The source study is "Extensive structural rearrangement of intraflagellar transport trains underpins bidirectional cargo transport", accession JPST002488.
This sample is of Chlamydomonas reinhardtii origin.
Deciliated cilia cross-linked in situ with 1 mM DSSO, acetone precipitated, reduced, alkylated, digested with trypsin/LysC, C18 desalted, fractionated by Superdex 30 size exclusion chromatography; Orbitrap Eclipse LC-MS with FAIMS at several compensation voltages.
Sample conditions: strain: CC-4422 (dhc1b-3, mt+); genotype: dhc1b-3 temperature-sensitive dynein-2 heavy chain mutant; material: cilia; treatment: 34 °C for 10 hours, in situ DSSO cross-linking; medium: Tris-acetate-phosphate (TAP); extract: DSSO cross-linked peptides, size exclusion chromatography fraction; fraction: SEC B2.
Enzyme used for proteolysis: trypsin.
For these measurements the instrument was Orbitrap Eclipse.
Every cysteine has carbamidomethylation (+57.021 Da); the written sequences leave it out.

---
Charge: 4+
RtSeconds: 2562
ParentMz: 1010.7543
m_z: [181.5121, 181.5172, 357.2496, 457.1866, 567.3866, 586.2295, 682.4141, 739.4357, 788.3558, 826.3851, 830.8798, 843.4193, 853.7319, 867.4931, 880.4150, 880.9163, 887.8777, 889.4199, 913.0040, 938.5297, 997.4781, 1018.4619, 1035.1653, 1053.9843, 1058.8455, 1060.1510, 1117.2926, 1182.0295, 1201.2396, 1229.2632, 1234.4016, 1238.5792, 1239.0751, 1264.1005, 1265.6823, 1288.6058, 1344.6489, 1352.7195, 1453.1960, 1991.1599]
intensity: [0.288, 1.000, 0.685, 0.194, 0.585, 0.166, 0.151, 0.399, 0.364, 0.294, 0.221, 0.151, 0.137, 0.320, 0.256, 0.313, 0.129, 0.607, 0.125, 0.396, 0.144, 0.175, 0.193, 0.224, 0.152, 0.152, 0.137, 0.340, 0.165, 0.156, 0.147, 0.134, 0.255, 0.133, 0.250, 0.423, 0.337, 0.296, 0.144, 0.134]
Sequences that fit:
#1 LYVNRPHM(+15.99)GFSDTGSVPCAQELVLSGAQAAQGDPLPLK (0.90)
Mods: oxidation on M8; Molecular formula: C176H279N49O56S2; Calculated monoisotopic mass: 4038.9932 Da; Error: -1.3 ppm; Explained intensity: 58%; Source protein: Uncharacterized protein (CHLRE_17g730250v5, A8JFH5); Protein's organism: Chlamydomonas reinhardtii
Explained peaks: y3 +PLK (357.2496), y5 +PL (567.3866), y6 +D (682.4141), y7 +G (739.4357), y8 +Q (867.4931), y9 +A (938.5297), y13 (1265.6823), y14 +S (1352.7195), b16^2 (889.4199), b21^2 (1182.0295), b21^3 (788.3558), b22^2 +L (1238.5792), b24^2 +VL (1344.6489), b15-H2O^2 (830.8798), b16-H2O^2 (880.4150), PCAQ internal (457.1866), PCAQE internal (586.2295), b16-H2O^2 isotope (880.9163), b22^2 isotope (1239.0751)